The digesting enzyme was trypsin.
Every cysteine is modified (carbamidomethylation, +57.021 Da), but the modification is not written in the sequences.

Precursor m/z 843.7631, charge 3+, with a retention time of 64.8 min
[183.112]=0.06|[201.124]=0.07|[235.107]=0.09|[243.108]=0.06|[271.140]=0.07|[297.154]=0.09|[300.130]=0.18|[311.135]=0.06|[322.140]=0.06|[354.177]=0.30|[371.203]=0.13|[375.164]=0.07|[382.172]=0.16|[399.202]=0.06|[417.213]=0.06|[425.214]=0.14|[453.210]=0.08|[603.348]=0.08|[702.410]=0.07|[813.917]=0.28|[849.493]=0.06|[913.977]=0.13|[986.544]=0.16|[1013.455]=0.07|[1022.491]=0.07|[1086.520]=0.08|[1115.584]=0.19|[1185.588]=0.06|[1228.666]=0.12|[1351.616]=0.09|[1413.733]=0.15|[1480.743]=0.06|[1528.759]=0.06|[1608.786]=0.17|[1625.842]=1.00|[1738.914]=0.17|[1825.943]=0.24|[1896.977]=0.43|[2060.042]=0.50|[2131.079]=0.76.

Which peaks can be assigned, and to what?
183.112 is int(SL-H2O) | 201.124 is int(SL) | 235.107 is int(AY) | 243.108 is b3 | 271.140 is int(NGV) | 300.130 is b4 | 322.140 is int(YAS) | 371.203 is a5 | 382.172 is b5-NH3 | 399.202 is b5 | 453.210 is b6-NH3 | 603.348 is y5 | 702.410 is y6 | 849.493 is y7 | 986.544 is y8 | 1115.584 is y9 | 1228.666 is y10 | 1413.733 is y12 | 1528.759 is y13 | 1608.786 is y14-NH3 | 1625.842 is y14 | 1738.914 is y15 | 1825.943 is y16 | 1896.977 is y17 | 2060.042 is y18 | 2131.079 is y19

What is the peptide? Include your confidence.
#1 GANGVAYASLPDNAIEHFVEQAKK | confident, 99%

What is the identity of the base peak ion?
The annotation at m/z 1625.842 is y14, which stands for the last 14 residues (PDNAIEHFVEQAKK), charge 1+.